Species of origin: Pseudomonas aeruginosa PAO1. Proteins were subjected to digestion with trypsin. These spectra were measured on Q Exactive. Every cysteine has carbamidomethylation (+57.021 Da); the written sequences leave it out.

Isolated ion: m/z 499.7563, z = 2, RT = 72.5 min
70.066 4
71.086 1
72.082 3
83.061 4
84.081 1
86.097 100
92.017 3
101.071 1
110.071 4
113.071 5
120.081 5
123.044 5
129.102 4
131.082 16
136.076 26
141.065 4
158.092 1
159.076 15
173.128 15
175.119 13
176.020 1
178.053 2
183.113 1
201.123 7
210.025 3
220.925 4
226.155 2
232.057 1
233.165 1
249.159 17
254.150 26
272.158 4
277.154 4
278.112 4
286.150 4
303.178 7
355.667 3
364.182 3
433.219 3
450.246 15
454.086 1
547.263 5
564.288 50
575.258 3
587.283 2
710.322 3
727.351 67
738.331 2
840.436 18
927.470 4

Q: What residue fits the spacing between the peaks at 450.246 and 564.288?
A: The peaks are 114.042 apart, matching asparagine (N) with residue mass 114.043.

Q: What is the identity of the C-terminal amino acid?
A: Arginine, i.e. R.

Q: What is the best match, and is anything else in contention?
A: ASLYNFQR [99%]

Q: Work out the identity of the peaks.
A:
- Imm-L/I, 86.097
- y5, 727.351
- y4, 564.288
- Imm-Y, 136.076
- b3-H2O, 254.150
- y6, 840.436
- int LY-CO, 249.159
- a2, 131.082
- int SL-CO, 173.128
- b2, 159.076
- y3, 450.246
- y1, 175.119
- y2, 303.178
- int SL, 201.123
- y4-NH3, 547.263
- Imm-F, 120.081
- y7, 927.470
- y2-NH3, 286.150
- int LY, 277.154
- b2-H2O, 141.065
- b3, 272.158
- int YN, 278.112
- y5-NH3^2+, 355.667
- y5-NH3, 710.322
- y5^2+, 364.182
- y3-NH3, 433.219
- y1-NH3, 158.092
- int SL-H2O, 183.113
- Imm-Q, 101.071

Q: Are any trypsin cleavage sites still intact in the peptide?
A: Missed sites: 0.